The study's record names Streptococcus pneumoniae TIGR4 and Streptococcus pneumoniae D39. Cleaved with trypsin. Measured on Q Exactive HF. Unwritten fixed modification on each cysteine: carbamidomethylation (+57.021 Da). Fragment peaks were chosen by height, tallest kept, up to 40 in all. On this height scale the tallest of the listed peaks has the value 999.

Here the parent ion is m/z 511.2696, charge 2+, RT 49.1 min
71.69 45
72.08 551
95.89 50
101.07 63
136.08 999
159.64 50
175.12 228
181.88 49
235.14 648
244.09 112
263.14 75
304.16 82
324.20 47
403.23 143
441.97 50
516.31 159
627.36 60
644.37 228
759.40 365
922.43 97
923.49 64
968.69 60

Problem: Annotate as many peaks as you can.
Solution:
175.12 y1+ +R
304.16 y2+ +E
403.23 y3+ +V
516.31 y4+ +L
644.37 y5+ +Q
759.40 y6+ +D
263.14 b2+ +VY
235.14 a2+
72.08 V immonium
101.07 Q immonium
136.08 Y immonium

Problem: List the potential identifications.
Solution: VYDQLVER 99%